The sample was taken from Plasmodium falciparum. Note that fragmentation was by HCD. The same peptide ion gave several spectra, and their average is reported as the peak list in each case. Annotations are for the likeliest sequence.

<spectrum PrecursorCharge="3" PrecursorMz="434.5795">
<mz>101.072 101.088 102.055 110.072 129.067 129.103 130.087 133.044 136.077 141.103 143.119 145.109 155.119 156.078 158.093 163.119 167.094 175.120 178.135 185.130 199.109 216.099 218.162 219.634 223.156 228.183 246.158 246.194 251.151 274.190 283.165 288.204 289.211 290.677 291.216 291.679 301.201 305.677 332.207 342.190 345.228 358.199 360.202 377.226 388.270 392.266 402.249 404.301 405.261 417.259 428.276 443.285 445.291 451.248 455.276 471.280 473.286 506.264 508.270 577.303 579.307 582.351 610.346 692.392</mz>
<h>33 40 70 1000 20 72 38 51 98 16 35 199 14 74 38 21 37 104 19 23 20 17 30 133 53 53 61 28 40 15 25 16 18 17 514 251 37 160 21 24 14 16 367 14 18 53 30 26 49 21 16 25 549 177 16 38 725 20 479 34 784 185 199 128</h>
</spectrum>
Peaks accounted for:
| m/z | ion |
|---|---|
| 291.216 | y1 |
| 451.248 | y2 |
| 508.270 | y3 |
| 579.307 | y4 |
| 692.392 | y5 |
| 246.158 | b1 |
| 360.202 | b2 |
| 473.286 | b3 |
| 610.346 | b4 |
| 305.677 | b4²⁺ |
| 506.264 | b8²⁺ |
| 274.190 | y1-NH3 |
| 342.190 | b2-H2O |
| 455.276 | b3-H2O |
| 218.162 | a1 |
| 332.207 | a2 |
| 445.291 | a3 |
| 582.351 | a4 |
| 101.072 | internal-AG-CO |
| 129.067 | internal-AG |
| 185.130 | internal-IA |
| 223.156 | internal-LH-CO |
| 251.151 | internal-LH |
| 110.072 | Imm-H |
| 133.044 | Imm-C(cam) |
| 145.109 | whole tag |
Best match: (+144.10)-TNLHIAGC(+57.02)K(+144.10) - confident
Modifications: an iTRAQ 4-plex tag on the N-terminus, carbamidomethylation on C8 and an iTRAQ 4-plex tag on K9; Formula: C50[13C]6H96N16[15N]2O15S; Backbone bonds with an ion: 8 of 8; Residues the ladder does not order: none